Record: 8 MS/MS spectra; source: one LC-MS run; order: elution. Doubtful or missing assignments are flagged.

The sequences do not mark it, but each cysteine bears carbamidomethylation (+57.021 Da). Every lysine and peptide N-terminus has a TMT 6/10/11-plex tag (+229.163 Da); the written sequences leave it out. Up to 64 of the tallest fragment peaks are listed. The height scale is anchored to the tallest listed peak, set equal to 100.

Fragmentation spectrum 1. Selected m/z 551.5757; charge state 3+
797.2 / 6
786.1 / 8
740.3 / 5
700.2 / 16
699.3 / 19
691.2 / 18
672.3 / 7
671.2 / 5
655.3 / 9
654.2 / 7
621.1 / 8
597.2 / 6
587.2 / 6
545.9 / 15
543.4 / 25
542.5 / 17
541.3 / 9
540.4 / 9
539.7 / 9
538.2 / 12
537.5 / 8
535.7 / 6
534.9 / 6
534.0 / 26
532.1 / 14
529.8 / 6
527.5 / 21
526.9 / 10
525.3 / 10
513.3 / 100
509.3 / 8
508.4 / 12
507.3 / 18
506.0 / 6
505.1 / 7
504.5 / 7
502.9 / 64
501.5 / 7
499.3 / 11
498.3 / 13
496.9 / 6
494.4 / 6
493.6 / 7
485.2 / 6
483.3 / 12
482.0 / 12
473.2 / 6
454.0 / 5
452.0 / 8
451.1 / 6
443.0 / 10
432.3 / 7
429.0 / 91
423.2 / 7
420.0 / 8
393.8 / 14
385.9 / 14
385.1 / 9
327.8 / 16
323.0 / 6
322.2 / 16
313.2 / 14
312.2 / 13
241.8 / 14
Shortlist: {"SDGS(+79.97)LDDGDGIHR": "likely", "S(+79.97)DGSLDDGDGIHR": "unlikely"}
Same sequence; the site is what is uncertain.
Annotation (top candidate):
797.2 / 6 "?"
786.1 / 8 "?"
740.3 / 5 "?"
700.2 / 16 "?"
699.3 / 19 "?"
691.2 / 18 "?"
672.3 / 7 "?"
671.2 / 5 "?"
655.3 / 9 "?"
654.2 / 7 "?"
621.1 / 8 "?"
597.2 / 6 "y5"
587.2 / 6 "?"
545.9 / 15 "precursor-18(3+)"
543.4 / 25 "?"
542.5 / 17 "?"
541.3 / 9 "?"
540.4 / 9 "?"
539.7 / 9 "?"
538.2 / 12 "?"
537.5 / 8 "b9-98(2+)"
535.7 / 6 "?"
534.9 / 6 "?"
534.0 / 26 "?"
532.1 / 14 "?"
529.8 / 6 "?"
527.5 / 21 "?"
526.9 / 10 "?"
525.3 / 10 "?"
513.3 / 100 "?"
509.3 / 8 "?"
508.4 / 12 "?"
507.3 / 18 "?"
506.0 / 6 "?"
505.1 / 7 "?"
504.5 / 7 "?"
502.9 / 64 "?"
501.5 / 7 "?"
499.3 / 11 "?"
498.3 / 13 "?"
496.9 / 6 "?"
494.4 / 6 "?"
493.6 / 7 "?"
485.2 / 6 "?"
483.3 / 12 "?"
482.0 / 12 "?"
473.2 / 6 "?"
454.0 / 5 "?"
452.0 / 8 "?"
451.1 / 6 "?"
443.0 / 10 "y8(2+) or b6(2+)"
432.3 / 7 "b2"
429.0 / 91 "?"
423.2 / 7 "?"
420.0 / 8 "?"
393.8 / 14 "b6-98(2+)"
385.9 / 14 "?"
385.1 / 9 "?"
327.8 / 16 "y6(2+)"
323.0 / 6 "?"
322.2 / 16 "?"
313.2 / 14 "?"
312.2 / 13 "y2"
241.8 / 14 "y4(2+)"

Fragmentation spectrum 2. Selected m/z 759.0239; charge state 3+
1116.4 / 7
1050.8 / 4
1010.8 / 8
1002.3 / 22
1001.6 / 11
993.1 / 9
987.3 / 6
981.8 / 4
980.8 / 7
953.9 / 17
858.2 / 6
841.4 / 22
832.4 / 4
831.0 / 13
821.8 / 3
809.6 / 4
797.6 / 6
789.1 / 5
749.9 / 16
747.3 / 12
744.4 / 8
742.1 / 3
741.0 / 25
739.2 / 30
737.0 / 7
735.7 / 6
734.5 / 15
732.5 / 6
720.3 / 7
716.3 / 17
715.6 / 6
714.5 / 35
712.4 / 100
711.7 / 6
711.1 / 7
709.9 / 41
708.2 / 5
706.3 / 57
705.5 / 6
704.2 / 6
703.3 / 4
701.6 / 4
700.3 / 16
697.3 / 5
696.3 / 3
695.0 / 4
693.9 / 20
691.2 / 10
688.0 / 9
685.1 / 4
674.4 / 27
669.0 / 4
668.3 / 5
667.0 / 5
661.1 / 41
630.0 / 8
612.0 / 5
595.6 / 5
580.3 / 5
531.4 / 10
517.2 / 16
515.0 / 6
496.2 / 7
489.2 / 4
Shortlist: {"TGEPDEEEGTFRSS(+79.97)IRR": "possible", "TGEPDEEEGTFRS(+79.97)SIRR": "unlikely", "TGEPDEEEGT(+79.97)FRSSIRR": "unlikely"}
Same sequence; the site is what is uncertain.
Annotation (top candidate):
1116.4 / 7 "b8"
1050.8 / 4 "?"
1010.8 / 8 "?"
1002.3 / 22 "b16-98(2+)"
1001.6 / 11 "y7"
993.1 / 9 "?"
987.3 / 6 "?"
981.8 / 4 "?"
980.8 / 7 "?"
953.9 / 17 "?"
858.2 / 6 "?"
841.4 / 22 "?"
832.4 / 4 "?"
831.0 / 13 "y14-98(2+)"
821.8 / 3 "?"
809.6 / 4 "?"
797.6 / 6 "?"
789.1 / 5 "?"
749.9 / 16 "?"
747.3 / 12 "?"
744.4 / 8 "?"
742.1 / 3 "?"
741.0 / 25 "?"
739.2 / 30 "?"
737.0 / 7 "?"
735.7 / 6 "?"
734.5 / 15 "?"
732.5 / 6 "?"
720.3 / 7 "?"
716.3 / 17 "?"
715.6 / 6 "?"
714.5 / 35 "?"
712.4 / 100 "?"
711.7 / 6 "?"
711.1 / 7 "?"
709.9 / 41 "?"
708.2 / 5 "?"
706.3 / 57 "?"
705.5 / 6 "?"
704.2 / 6 "?"
703.3 / 4 "?"
701.6 / 4 "?"
700.3 / 16 "?"
697.3 / 5 "?"
696.3 / 3 "?"
695.0 / 4 "?"
693.9 / 20 "?"
691.2 / 10 "?"
688.0 / 9 "?"
685.1 / 4 "?"
674.4 / 27 "?"
669.0 / 4 "?"
668.3 / 5 "?"
667.0 / 5 "?"
661.1 / 41 "?"
630.0 / 8 "?"
612.0 / 5 "?"
595.6 / 5 "?"
580.3 / 5 "y9(2+)"
531.4 / 10 "y9-98(2+)"
517.2 / 16 "b3"
515.0 / 6 "?"
496.2 / 7 "?"
489.2 / 4 "?"

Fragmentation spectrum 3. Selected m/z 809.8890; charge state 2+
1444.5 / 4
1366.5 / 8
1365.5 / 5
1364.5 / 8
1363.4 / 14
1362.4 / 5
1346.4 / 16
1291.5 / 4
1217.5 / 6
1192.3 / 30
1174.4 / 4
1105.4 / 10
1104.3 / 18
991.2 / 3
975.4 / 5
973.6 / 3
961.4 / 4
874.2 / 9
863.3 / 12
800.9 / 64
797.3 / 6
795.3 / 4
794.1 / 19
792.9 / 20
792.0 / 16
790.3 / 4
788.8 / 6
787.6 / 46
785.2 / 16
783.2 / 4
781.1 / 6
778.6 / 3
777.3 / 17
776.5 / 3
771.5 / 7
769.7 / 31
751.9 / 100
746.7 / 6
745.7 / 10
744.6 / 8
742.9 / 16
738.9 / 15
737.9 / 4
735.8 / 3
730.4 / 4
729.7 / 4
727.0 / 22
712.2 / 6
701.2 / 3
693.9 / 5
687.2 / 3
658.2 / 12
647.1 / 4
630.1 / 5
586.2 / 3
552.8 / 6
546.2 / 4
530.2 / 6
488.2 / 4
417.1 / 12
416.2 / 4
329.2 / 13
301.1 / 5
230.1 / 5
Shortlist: {"VSNQS(+79.97)FTEIER": "probable"}
Annotation:
1444.5 / 4 "b10"
1366.5 / 8 "?"
1365.5 / 5 "?"
1364.5 / 8 "?"
1363.4 / 14 "?"
1362.4 / 5 "?"
1346.4 / 16 "b10-98"
1291.5 / 4 "?"
1217.5 / 6 "b9-98"
1192.3 / 30 "y10-98"
1174.4 / 4 "a8"
1105.4 / 10 "?"
1104.3 / 18 "b8-98"
991.2 / 3 "y8-98"
975.4 / 5 "b7-98"
973.6 / 3 "?"
961.4 / 4 "y7"
874.2 / 9 "b6-98"
863.3 / 12 "y7-98"
800.9 / 64 "precursor-18(2+)"
797.3 / 6 "a5"
795.3 / 4 "?"
794.1 / 19 "?"
792.9 / 20 "?"
792.0 / 16 "?"
790.3 / 4 "?"
788.8 / 6 "?"
787.6 / 46 "?"
785.2 / 16 "?"
783.2 / 4 "?"
781.1 / 6 "?"
778.6 / 3 "?"
777.3 / 17 "y6-17"
776.5 / 3 "?"
771.5 / 7 "?"
769.7 / 31 "?"
751.9 / 100 "?"
746.7 / 6 "?"
745.7 / 10 "?"
744.6 / 8 "?"
742.9 / 16 "?"
738.9 / 15 "?"
737.9 / 4 "?"
735.8 / 3 "?"
730.4 / 4 "?"
729.7 / 4 "?"
727.0 / 22 "?"
712.2 / 6 "?"
701.2 / 3 "?"
693.9 / 5 "?"
687.2 / 3 "?"
658.2 / 12 "b4"
647.1 / 4 "y5"
630.1 / 5 "?"
586.2 / 3 "?"
552.8 / 6 "?"
546.2 / 4 "y4"
530.2 / 6 "b3"
488.2 / 4 "?"
417.1 / 12 "y3"
416.2 / 4 "b2"
329.2 / 13 "b1"
301.1 / 5 "a1"
230.1 / 5 "?"

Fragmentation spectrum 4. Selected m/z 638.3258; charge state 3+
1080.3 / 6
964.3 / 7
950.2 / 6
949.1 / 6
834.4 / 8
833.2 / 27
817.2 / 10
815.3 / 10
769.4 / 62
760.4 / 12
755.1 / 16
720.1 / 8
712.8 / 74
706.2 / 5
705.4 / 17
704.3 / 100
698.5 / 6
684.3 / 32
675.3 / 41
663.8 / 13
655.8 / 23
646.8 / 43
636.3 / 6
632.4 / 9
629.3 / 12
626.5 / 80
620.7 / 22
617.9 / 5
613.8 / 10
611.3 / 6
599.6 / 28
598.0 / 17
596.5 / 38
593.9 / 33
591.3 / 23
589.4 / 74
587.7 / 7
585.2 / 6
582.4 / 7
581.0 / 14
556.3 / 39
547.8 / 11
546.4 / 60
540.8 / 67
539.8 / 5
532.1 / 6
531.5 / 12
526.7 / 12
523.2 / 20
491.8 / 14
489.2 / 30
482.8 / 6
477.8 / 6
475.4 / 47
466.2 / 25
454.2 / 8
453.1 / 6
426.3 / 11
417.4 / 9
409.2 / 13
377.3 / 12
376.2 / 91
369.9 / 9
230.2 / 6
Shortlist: {"SHS(+79.97)ITNMETGGLK": "likely", "SHSIT(+79.97)NMETGGLK": "unlikely", "S(+79.97)HSITNMETGGLK": "unlikely"}
Same sequence; the site is what is uncertain.
Annotation (top candidate):
1080.3 / 6 "b7"
964.3 / 7 "y7"
950.2 / 6 "?"
949.1 / 6 "?"
834.4 / 8 "y6 iso1"
833.2 / 27 "y6"
817.2 / 10 "b5-18"
815.3 / 10 "?"
769.4 / 62 "b12(2+)"
760.4 / 12 "b12-18(2+)"
755.1 / 16 "?"
720.1 / 8 "b12-98(2+)"
712.8 / 74 "b11(2+)"
706.2 / 5 "?"
705.4 / 17 "y5 iso1"
704.3 / 100 "y5"
698.5 / 6 "?"
684.3 / 32 "b10(2+)"
675.3 / 41 "b10-18(2+)"
663.8 / 13 "b11-98(2+)"
655.8 / 23 "b9(2+)"
646.8 / 43 "y10(2+)"
636.3 / 6 "b4-98"
632.4 / 9 "precursor-18(3+)"
629.3 / 12 "?"
626.5 / 80 "?"
620.7 / 22 "?"
617.9 / 5 "?"
613.8 / 10 "?"
611.3 / 6 "?"
599.6 / 28 "?"
598.0 / 17 "?"
596.5 / 38 "?"
593.9 / 33 "?"
591.3 / 23 "?"
589.4 / 74 "?"
587.7 / 7 "?"
585.2 / 6 "?"
582.4 / 7 "?"
581.0 / 14 "?"
556.3 / 39 "b8-98(2+)"
547.8 / 11 "?"
546.4 / 60 "y3"
540.8 / 67 "b7(2+)"
539.8 / 5 "y8(2+)"
532.1 / 6 "?"
531.5 / 12 "?"
526.7 / 12 "?"
523.2 / 20 "b3-98"
491.8 / 14 "b7-98(2+)"
489.2 / 30 "y2"
482.8 / 6 "y7(2+)"
477.8 / 6 "?"
475.4 / 47 "b6(2+)"
466.2 / 25 "b6-18(2+)"
454.2 / 8 "b2"
453.1 / 6 "?"
426.3 / 11 "b6-98(2+) or a2"
417.4 / 9 "y6(2+)"
409.2 / 13 "?"
377.3 / 12 "y1 iso1"
376.2 / 91 "y1"
369.9 / 9 "?"
230.2 / 6 "?"

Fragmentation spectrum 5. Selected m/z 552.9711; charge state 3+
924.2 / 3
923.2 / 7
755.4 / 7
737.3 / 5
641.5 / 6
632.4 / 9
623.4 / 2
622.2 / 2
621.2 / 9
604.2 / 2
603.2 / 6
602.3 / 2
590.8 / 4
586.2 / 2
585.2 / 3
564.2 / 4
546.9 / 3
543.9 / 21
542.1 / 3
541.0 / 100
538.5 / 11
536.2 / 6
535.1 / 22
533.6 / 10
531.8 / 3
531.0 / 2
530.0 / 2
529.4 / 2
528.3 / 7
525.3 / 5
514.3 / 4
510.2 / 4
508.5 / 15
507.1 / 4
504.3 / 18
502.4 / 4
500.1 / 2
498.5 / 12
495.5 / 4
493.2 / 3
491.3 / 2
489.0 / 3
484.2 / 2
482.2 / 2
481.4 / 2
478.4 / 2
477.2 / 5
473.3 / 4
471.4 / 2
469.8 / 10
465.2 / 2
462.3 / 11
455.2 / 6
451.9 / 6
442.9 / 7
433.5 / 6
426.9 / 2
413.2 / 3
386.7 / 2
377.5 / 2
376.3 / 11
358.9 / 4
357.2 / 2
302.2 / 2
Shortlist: {"SLS(+79.97)ASPALGSTK": "unlikely", "S(+79.97)LSASPALGSTK": "unlikely", "SLSAS(+79.97)PALGSTK": "unlikely"}
Same sequence; the site is what is uncertain.
Annotation (top candidate):
924.2 / 3 "?"
923.2 / 7 "?"
755.4 / 7 "b5"
737.3 / 5 "b5-18"
641.5 / 6 "?"
632.4 / 9 "b11-18(2+)"
623.4 / 2 "?"
622.2 / 2 "y4 iso1"
621.2 / 9 "y4"
604.2 / 2 "?"
603.2 / 6 "?"
602.3 / 2 "?"
590.8 / 4 "?"
586.2 / 2 "?"
585.2 / 3 "?"
564.2 / 4 "y3"
546.9 / 3 "?"
543.9 / 21 "?"
542.1 / 3 "?"
541.0 / 100 "?"
538.5 / 11 "b9-18(2+)"
536.2 / 6 "?"
535.1 / 22 "?"
533.6 / 10 "?"
531.8 / 3 "?"
531.0 / 2 "?"
530.0 / 2 "?"
529.4 / 2 "?"
528.3 / 7 "?"
525.3 / 5 "?"
514.3 / 4 "?"
510.2 / 4 "?"
508.5 / 15 "?"
507.1 / 4 "?"
504.3 / 18 "?"
502.4 / 4 "?"
500.1 / 2 "?"
498.5 / 12 "b9-98(2+)"
495.5 / 4 "?"
493.2 / 3 "?"
491.3 / 2 "?"
489.0 / 3 "?"
484.2 / 2 "?"
482.2 / 2 "?"
481.4 / 2 "?"
478.4 / 2 "?"
477.2 / 5 "y2"
473.3 / 4 "?"
471.4 / 2 "?"
469.8 / 10 "b8-98(2+)"
465.2 / 2 "?"
462.3 / 11 "b7(2+)"
455.2 / 6 "?"
451.9 / 6 "y7(2+)"
442.9 / 7 "?"
433.5 / 6 "?"
426.9 / 2 "?"
413.2 / 3 "?"
386.7 / 2 "?"
377.5 / 2 "y1 iso1"
376.3 / 11 "y1"
358.9 / 4 "?"
357.2 / 2 "?"
302.2 / 2 "?"

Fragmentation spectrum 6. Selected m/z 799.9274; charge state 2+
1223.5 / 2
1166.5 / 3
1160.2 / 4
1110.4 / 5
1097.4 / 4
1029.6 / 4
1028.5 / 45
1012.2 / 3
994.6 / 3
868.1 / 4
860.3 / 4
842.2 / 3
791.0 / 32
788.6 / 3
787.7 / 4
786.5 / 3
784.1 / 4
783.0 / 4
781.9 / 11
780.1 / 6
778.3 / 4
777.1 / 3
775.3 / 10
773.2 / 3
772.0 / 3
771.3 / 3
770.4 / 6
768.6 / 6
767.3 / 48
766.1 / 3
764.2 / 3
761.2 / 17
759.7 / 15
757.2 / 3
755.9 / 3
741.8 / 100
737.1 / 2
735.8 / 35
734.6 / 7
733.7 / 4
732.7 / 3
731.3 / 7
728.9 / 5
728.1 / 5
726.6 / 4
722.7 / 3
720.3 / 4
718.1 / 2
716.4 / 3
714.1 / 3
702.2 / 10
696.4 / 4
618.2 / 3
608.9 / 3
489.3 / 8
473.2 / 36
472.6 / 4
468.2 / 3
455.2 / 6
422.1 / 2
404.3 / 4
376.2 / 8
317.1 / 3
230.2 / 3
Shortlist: {"SSS(+79.97)PAELELK": "probable"}
Annotation:
1223.5 / 2 "b9"
1166.5 / 3 "?"
1160.2 / 4 "?"
1110.4 / 5 "b8"
1097.4 / 4 "y8-98"
1029.6 / 4 "y7 iso1"
1028.5 / 45 "y7"
1012.2 / 3 "?"
994.6 / 3 "?"
868.1 / 4 "?"
860.3 / 4 "?"
842.2 / 3 "?"
791.0 / 32 "precursor-18(2+)"
788.6 / 3 "?"
787.7 / 4 "?"
786.5 / 3 "?"
784.1 / 4 "?"
783.0 / 4 "?"
781.9 / 11 "?"
780.1 / 6 "?"
778.3 / 4 "?"
777.1 / 3 "?"
775.3 / 10 "?"
773.2 / 3 "?"
772.0 / 3 "?"
771.3 / 3 "b6-98 iso1"
770.4 / 6 "b6-98"
768.6 / 6 "?"
767.3 / 48 "?"
766.1 / 3 "?"
764.2 / 3 "?"
761.2 / 17 "?"
759.7 / 15 "?"
757.2 / 3 "?"
755.9 / 3 "?"
741.8 / 100 "?"
737.1 / 2 "?"
735.8 / 35 "?"
734.6 / 7 "?"
733.7 / 4 "?"
732.7 / 3 "?"
731.3 / 7 "y4"
728.9 / 5 "?"
728.1 / 5 "?"
726.6 / 4 "?"
722.7 / 3 "?"
720.3 / 4 "?"
718.1 / 2 "?"
716.4 / 3 "?"
714.1 / 3 "?"
702.2 / 10 "?"
696.4 / 4 "?"
618.2 / 3 "y3"
608.9 / 3 "?"
489.3 / 8 "y2"
473.2 / 36 "b3-98"
472.6 / 4 "?"
468.2 / 3 "?"
455.2 / 6 "?"
422.1 / 2 "?"
404.3 / 4 "b2"
376.2 / 8 "?"
317.1 / 3 "b1"
230.2 / 3 "?"

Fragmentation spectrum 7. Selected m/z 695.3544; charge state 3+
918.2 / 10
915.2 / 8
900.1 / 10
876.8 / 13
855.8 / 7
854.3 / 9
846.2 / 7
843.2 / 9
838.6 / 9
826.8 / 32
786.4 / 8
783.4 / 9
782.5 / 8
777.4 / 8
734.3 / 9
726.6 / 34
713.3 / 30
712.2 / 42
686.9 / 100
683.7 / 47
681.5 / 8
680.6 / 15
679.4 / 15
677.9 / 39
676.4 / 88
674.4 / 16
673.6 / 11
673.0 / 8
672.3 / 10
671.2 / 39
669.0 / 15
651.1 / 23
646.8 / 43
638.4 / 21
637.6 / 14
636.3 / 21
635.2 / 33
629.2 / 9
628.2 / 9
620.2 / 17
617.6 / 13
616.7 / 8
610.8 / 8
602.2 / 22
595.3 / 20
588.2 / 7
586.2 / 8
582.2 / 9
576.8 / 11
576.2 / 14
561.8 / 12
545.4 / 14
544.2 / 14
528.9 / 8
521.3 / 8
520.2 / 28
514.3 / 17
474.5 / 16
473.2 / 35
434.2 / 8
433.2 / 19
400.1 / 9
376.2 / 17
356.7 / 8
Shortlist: {"AVNPTPSS(+79.97)WSLDSGK": "possible", "AVNPTPSSWS(+79.97)LDSGK": "unlikely", "AVNPTPS(+79.97)SWSLDSGK": "unlikely"}
Same sequence; the site is what is uncertain.
Annotation (top candidate):
918.2 / 10 "?"
915.2 / 8 "?"
900.1 / 10 "?"
876.8 / 13 "?"
855.8 / 7 "?"
854.3 / 9 "?"
846.2 / 7 "?"
843.2 / 9 "?"
838.6 / 9 "?"
826.8 / 32 "b13(2+)"
786.4 / 8 "y12(2+)"
783.4 / 9 "?"
782.5 / 8 "?"
777.4 / 8 "?"
734.3 / 9 "?"
726.6 / 34 "?"
713.3 / 30 "?"
712.2 / 42 "b5"
686.9 / 100 "y10(2+)"
683.7 / 47 "?"
681.5 / 8 "?"
680.6 / 15 "?"
679.4 / 15 "?"
677.9 / 39 "?"
676.4 / 88 "b11-98(2+)"
674.4 / 16 "?"
673.6 / 11 "?"
673.0 / 8 "?"
672.3 / 10 "?"
671.2 / 39 "?"
669.0 / 15 "b10(2+)"
651.1 / 23 "?"
646.8 / 43 "?"
638.4 / 21 "y9(2+)"
637.6 / 14 "?"
636.3 / 21 "?"
635.2 / 33 "y4"
629.2 / 9 "?"
628.2 / 9 "?"
620.2 / 17 "?"
617.6 / 13 "?"
616.7 / 8 "?"
610.8 / 8 "?"
602.2 / 22 "?"
595.3 / 20 "?"
588.2 / 7 "?"
586.2 / 8 "?"
582.2 / 9 "?"
576.8 / 11 "?"
576.2 / 14 "b9-98(2+)"
561.8 / 12 "?"
545.4 / 14 "?"
544.2 / 14 "?"
528.9 / 8 "?"
521.3 / 8 "y3 iso1"
520.2 / 28 "y3"
514.3 / 17 "b3"
474.5 / 16 "?"
473.2 / 35 "?"
434.2 / 8 "y2 iso1"
433.2 / 19 "y2"
400.1 / 9 "b2"
376.2 / 17 "y1"
356.7 / 8 "b5(2+)"

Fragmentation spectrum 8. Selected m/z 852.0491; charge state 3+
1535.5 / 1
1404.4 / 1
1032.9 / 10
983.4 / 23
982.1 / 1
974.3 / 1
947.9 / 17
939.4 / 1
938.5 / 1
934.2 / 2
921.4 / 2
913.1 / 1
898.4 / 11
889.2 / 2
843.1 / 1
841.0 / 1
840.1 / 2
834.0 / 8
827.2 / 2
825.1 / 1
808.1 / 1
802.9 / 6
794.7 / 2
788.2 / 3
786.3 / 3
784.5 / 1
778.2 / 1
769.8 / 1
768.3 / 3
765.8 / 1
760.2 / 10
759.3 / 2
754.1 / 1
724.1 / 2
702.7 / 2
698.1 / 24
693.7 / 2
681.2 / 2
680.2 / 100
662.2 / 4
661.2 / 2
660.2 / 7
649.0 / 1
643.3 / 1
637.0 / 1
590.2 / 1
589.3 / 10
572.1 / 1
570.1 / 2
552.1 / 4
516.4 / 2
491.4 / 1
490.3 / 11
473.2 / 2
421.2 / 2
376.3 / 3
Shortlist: {"CGS(+79.97)PSDSSTSEMMEVAVNK": "likely", "CGSPS(+79.97)DSSTSEMMEVAVNK": "unlikely", "CGSPSDS(+79.97)STSEMMEVAVNK": "unlikely"}
Same sequence; the site is what is uncertain.
Annotation (top candidate):
1535.5 / 1 "?"
1404.4 / 1 "?"
1032.9 / 10 "b17(2+)"
983.4 / 23 "b16(2+)"
982.1 / 1 "?"
974.3 / 1 "?"
947.9 / 17 "b15(2+)"
939.4 / 1 "?"
938.5 / 1 "?"
934.2 / 2 "b16-98(2+)"
921.4 / 2 "?"
913.1 / 1 "?"
898.4 / 11 "b14(2+)"
889.2 / 2 "b14-18(2+)"
843.1 / 1 "?"
841.0 / 1 "?"
840.1 / 2 "?"
834.0 / 8 "b13(2+)"
827.2 / 2 "?"
825.1 / 1 "?"
808.1 / 1 "?"
802.9 / 6 "?"
794.7 / 2 "?"
788.2 / 3 "?"
786.3 / 3 "?"
784.5 / 1 "?"
778.2 / 1 "?"
769.8 / 1 "?"
768.3 / 3 "b12(2+)"
765.8 / 1 "?"
760.2 / 10 "?"
759.3 / 2 "?"
754.1 / 1 "?"
724.1 / 2 "?"
702.7 / 2 "?"
698.1 / 24 "?"
693.7 / 2 "?"
681.2 / 2 "?"
680.2 / 100 "?"
662.2 / 4 "?"
661.2 / 2 "y4 iso1"
660.2 / 7 "y4"
649.0 / 1 "?"
643.3 / 1 "?"
637.0 / 1 "?"
590.2 / 1 "y3 iso1"
589.3 / 10 "y3"
572.1 / 1 "?"
570.1 / 2 "?"
552.1 / 4 "?"
516.4 / 2 "?"
491.4 / 1 "y2 iso1"
490.3 / 11 "y2"
473.2 / 2 "?"
421.2 / 2 "?"
376.3 / 3 "y1"

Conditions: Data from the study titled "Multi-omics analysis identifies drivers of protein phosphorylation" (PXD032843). In terms of species, the sample is from Mus musculus. The study asks which genetic factors drive protein phosphorylation across genetically diverse mice. Heart, kidney and liver from one male and one female mouse of each of 58 Collaborative Cross strains were profiled for proteins, phosphopeptides and transcripts. Phosphorylation QTL were mapped and mediation analysis identified kinases and other regulators. Each run is a TMT multiplex of many mice. Sample conditions: strain: Collaborative Cross strains (mixed in multiplex); material: liver; treatment: fasted 6 hours; extract: Fe-NTA phosphopeptide enrichment; multiplexed samples: male and female mice of 58 Collaborative Cross strains plus pooled reference. Protease for the digest: trypsin. The spectra were recorded with CID fragmentation. Fragment m/z values are accurate only to about 0.5.